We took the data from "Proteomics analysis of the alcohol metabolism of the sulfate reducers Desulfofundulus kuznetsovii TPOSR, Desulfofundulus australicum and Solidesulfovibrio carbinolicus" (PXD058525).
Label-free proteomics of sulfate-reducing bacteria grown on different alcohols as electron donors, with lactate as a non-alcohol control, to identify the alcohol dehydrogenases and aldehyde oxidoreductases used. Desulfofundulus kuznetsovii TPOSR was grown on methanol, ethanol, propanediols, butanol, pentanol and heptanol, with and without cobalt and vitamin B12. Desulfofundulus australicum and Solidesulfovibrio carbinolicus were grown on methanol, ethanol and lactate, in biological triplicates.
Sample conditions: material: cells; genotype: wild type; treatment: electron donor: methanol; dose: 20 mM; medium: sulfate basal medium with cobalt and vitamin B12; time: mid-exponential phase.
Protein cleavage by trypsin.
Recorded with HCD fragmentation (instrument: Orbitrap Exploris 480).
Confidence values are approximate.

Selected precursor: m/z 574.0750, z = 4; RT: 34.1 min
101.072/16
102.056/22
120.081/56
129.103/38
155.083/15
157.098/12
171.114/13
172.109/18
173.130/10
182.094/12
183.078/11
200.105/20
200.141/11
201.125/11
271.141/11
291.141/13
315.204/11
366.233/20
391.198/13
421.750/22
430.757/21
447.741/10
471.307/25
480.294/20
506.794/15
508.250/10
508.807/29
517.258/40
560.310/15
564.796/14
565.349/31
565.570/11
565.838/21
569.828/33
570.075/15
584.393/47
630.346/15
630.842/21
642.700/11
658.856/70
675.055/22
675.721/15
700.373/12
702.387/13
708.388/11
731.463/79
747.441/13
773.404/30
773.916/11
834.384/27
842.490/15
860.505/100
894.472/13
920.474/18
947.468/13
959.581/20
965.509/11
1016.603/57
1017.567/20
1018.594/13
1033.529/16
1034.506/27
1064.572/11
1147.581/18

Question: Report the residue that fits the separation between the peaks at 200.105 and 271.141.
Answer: Gap of 71.036 observed, consistent with residue mass 71.037 for alanine (A).

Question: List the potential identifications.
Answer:
1. QAAPPRDDLSLLGVEFIRPKA (very high, 99%)

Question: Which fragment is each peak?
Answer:
ion	m/z
a1	101.072
Imm-E	102.056
Imm-F	120.081
internal-GV-CO	129.103
internal-GV	157.098
internal-LG	171.114
a2	172.109
b2-H2O	182.094
b2-NH3	183.078
b2	200.105
y2-H2O	200.141
y2-NH3	201.125
b3	271.141
y3	315.204
y6(2+)	366.233
y7-H2O(2+)	421.750
y7(2+)	430.757
y4	471.307
y8(2+)	480.294
y9(2+)	508.807
b10-H2O(2+)	517.258
y10(2+)	565.349
precursor-NH3(4+)	569.828
precursor-NH3(4+) isotope	570.075
y5	584.393
b12-H2O(2+)	630.346
b12-NH3(2+)	630.842
y17(3+)	642.700
b13-H2O(2+)	658.856
y18(3+)	675.055
b14-H2O(2+)	708.388
y6	731.463
b15-NH3(2+)	773.404
b8-NH3	834.384
y7-H2O	842.490
y7	860.505
b9-NH3	947.468
y8	959.581
y9	1016.603
b10-H2O	1033.529
b10-NH3	1034.506
b11-NH3	1147.581

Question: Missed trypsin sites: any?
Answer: missed=2; after R6 and K20.

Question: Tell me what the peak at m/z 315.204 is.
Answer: The m/z 315.204 peak is y3, meaning the last 3 residues (PKA), charge 1+.

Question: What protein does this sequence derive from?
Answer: Histidine kinase (C3Y92_15445, A0A4P6HMT6, Solidesulfovibrio carbinolicus), residues 499 to 519.